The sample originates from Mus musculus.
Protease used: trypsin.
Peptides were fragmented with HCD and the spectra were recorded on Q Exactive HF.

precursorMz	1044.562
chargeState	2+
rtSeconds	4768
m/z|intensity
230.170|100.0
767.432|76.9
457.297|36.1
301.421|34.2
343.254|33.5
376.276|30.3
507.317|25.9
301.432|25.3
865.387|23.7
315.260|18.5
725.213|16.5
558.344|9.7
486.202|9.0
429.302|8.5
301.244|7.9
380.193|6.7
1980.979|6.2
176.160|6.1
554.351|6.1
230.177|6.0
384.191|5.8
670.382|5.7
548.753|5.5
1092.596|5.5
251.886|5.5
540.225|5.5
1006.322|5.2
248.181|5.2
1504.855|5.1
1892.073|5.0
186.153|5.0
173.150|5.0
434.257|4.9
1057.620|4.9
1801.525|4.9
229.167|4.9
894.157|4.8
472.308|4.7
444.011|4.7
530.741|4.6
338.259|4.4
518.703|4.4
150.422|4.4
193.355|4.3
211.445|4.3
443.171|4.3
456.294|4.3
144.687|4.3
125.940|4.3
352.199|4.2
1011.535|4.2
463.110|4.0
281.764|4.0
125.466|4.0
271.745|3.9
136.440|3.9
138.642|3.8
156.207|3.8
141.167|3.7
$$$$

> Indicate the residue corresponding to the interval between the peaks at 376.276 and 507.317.
The gap comes to 131.041. The residue that fits is methionine (M), residue mass 131.040.

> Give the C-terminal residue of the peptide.
Lysine, i.e. K.

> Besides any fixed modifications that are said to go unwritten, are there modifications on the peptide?
Yes, the peptide is modified: a TMT 6/10/11-plex tag on the N-terminus, carbamidomethylation on C7 and a TMT 6/10/11-plex tag on K14.

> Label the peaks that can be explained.
230.170 -> whole tag, 767.432 -> y4, 457.297 -> b2, 343.254 -> b1, 376.276 -> y1, 507.317 -> y2, 315.260 -> a1, 486.202 -> internal C[+57.0215]PLD, 429.302 -> a2, 380.193 -> internal PPGQ, 554.351 -> b3, 670.382 -> y3, 1092.596 -> y7, 540.225 -> internal PPGQC[+57.0215], 443.171 -> internal PGQC[+57.0215]

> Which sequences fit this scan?
[+229.1629]-LNPPGQC[+57.0215]PLDPYMK[+229.1629] (99%)

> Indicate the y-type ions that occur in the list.
y1, y2, y3, y4 and y7.

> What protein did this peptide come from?
EF-hand domain-containing family member C2 (Efhc2, Q9D485), residues 185 to 198.

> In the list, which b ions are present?
b1, b2 and b3.